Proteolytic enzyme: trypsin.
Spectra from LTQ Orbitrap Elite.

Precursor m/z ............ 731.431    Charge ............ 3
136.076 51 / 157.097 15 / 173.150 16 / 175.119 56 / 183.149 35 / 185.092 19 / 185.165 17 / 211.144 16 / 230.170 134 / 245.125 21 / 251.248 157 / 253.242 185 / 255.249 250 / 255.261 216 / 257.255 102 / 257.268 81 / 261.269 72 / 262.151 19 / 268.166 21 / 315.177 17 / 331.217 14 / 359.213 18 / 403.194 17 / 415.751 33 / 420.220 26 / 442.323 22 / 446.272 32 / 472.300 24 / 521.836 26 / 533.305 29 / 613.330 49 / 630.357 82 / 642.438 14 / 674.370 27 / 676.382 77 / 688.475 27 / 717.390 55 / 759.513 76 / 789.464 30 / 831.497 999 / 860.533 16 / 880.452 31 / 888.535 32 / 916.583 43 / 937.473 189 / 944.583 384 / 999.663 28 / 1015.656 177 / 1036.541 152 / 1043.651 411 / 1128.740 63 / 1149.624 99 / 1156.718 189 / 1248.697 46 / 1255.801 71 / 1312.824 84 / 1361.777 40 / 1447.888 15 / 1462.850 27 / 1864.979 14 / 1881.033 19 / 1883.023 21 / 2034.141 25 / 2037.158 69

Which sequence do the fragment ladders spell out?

The precursor, m/z 731.431 with charge state 3+, has neutral mass 2191.271 Da.

y series from the C-terminal end, starting value H2O + H+ (19.018):
y1 175.119: +156.101 = R
y2 262.151: +87.032 = S
y4 420.220: +158.069 = a gap (could be A + S, or G + T, in either order)
y5 533.305: +113.085 = L/I
y6 630.357: +97.052 = P
y7 717.390: +87.033 = S
y8 880.452: +163.062 = Y
y9 937.473: +57.021 = G
y10 1036.541: +99.068 = V
y11 1149.624: +113.083 = L/I
y12 1248.697: +99.073 = V
y13 1361.777: +113.080 = L/I
From the end of the y ladder to the whole peptide (MH+): 830.50 = a stretch of undetermined residues

Beginning at a proton (1.007), read the b ions from the N-terminus:
b1 359.213: +358.206 = E with the terminal +229.16
b3 831.497: +472.284 = a gap (could be D + K(+229.16), in either order)
b4 944.583: +113.086 = L/I
b5 1043.651: +99.068 = V
b7 1255.801: +212.150 = a gap (could be L/I + V, in either order)
b8 1312.824: +57.023 = G

What the steps support is (+229.16)-E[472.284 Da]LVLVGYSPL[158.069 Da]SR; they leave the rest open. Mass does not tell L from I, so L stands for either.

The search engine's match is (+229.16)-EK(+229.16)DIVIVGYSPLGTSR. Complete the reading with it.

Gap 472.284 -> K(+229.16)D (472.285)
Gap 158.069 -> GT (158.069)
The peptide's calculated mass is 2191.262 Da.

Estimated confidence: very high
Interpreted peaks: 175.119 y1; 262.151 y2; 420.220 y4; 533.305 y5; 630.357 y6; 717.390 y7; 880.452 y8; 937.473 y9; 1036.541 y10; 1149.624 y11; 1248.697 y12; 1361.777 y13; 359.213 b1; 831.497 b3; 944.583 b4; 1043.651 b5; 1255.801 b7; 1312.824 b8; 245.125 y2-NH3; 403.194 y4-NH3; 613.330 y6-NH3; 331.217 a1; 688.475 a2; 916.583 a4; 1015.656 a5; 157.097 int(VG); 183.149 int(PL-CO); 185.092 int(SP); 211.144 int(PL); 268.166 int(PLG); 136.076 Imm-Y; 230.170 cleaved tag